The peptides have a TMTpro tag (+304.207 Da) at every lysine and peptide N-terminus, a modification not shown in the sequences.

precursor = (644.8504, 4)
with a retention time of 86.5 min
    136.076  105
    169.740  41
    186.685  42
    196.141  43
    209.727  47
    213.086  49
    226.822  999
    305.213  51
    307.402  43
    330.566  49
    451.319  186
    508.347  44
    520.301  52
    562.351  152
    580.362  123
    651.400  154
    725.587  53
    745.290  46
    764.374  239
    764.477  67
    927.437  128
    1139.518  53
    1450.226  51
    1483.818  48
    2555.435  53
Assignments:
imm. Y: 136.08
internal PD: 213.09
cleaved tag: 305.21
y1: 451.32
b2: 520.30
y2-18: 562.35
y2: 580.36
y3: 651.40
b4: 764.37
y4: 764.48
b5: 927.44
b7: 1139.52
Top candidate: NTEDYPDVIYNLAIAEK, 0.99
Formula: C104[13C]14H184N22[15N]4O37
Calculated mass: 2575.3667 Da
Precursor error: +2.3 ppm
Explained intensity: 47%
Backbone bonds with an ion: 8 of 16
Observed mass: 2575.372 Da
Residues whose order the peaks leave open: N1-T2, E3-D4, P6-D7, V8-A13

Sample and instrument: Origin (species): Bdellovibrio bacteriovorus HD100. Recorded for this sample: strain: HD100 and K-12 MG1655; material: cell pellet; genotype: wild type; medium: Ca/HEPES buffer. Digestion enzyme: trypsin. Spectra from Orbitrap Fusion Lumos.